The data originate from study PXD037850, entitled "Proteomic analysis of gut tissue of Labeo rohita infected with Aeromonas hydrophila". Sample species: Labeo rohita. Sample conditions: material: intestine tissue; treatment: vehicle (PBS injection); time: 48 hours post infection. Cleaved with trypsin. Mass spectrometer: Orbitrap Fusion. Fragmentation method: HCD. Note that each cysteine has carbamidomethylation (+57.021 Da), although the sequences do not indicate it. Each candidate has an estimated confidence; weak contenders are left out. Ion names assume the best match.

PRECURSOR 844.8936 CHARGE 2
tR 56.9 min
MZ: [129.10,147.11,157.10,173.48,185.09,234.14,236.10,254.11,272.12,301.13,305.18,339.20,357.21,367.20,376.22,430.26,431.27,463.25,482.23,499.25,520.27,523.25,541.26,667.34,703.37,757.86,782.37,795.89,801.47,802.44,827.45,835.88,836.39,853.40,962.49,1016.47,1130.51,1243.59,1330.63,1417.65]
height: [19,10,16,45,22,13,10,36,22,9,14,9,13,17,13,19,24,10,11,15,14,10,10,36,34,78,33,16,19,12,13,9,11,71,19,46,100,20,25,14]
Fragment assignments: 129.10 y1-H2O | 147.11 y1 | 157.10 int(SP-CO) | 185.09 int(SP) | 234.14 y2 | 254.11 b3-H2O | 272.12 b3 | 305.18 y3 | 376.22 y4 | 463.25 y5 | 499.25 int(PSSIN) | 520.27 y6 | 541.26 b6-H2O | 667.34 y7 | 757.86 y15++ | 782.37 y8 | 835.88 p-H2O++ | 836.39 p-H2O++ M+1 | 853.40 y9 | 1016.47 y10 | 1130.51 y11 | 1243.59 y12 | 1330.63 y13 | 1417.65 y14
Putative peptide: SSPSSINYADFGSAASK (99%)
PTMs: none | Precursor mass error: +2.2 ppm | Bond coverage: 15 of 16 | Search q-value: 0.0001 | Neutral mass: 1687.773 Da